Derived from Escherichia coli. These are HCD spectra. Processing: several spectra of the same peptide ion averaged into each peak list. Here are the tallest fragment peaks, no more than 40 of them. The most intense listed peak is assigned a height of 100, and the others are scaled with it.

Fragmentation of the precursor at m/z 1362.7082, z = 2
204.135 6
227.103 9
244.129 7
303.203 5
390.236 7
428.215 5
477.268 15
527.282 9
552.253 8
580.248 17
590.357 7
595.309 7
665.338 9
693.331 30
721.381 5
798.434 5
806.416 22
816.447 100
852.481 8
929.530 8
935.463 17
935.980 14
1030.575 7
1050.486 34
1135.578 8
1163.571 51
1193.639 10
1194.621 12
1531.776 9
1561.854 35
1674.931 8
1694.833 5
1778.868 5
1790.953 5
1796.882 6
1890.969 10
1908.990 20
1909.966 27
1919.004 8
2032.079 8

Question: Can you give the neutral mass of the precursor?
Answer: 2723.402 Da, where the mass equals 2 times (m/z − 1.00728).

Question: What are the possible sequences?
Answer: GEANAHLIEDIPTGIYTIPEISSVGK - 0.99

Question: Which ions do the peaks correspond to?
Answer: {"204.135": "y2", "227.103": "int. PE", "244.129": "int. SVG", "303.203": "y3", "390.236": "y4", "477.268": "y5", "552.253": "a6", "580.248": "b6", "590.357": "y6", "665.338": "a7", "693.331": "b7", "798.434": "y8-H2O", "806.416": "b8", "816.447": "y8", "929.530": "y9", "935.463": "b9", "1030.575": "y10", "1050.486": "b10", "1135.578": "a11", "1163.571": "b11", "1193.639": "y11", "1531.776": "b15", "1561.854": "y15", "1674.931": "y16", "1694.833": "b16", "1778.868": "b17-NH3", "1890.969": "b18-H2O", "1908.990": "b18", "1909.966": "b18 M+1", "1919.004": "y18", "2032.079": "y19"}

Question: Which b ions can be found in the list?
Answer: b6, b7, b8, b9, b10, b11, b15, b16 and b18.

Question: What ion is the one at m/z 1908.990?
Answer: It is b18 at m/z 1908.990: the first 18 residues (GEANAHLIEDIPTGIYTI), charge 1+.

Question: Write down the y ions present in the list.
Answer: y2, y3, y4, y5, y6, y8, y9, y10, y11, y15, y16, y18 and y19.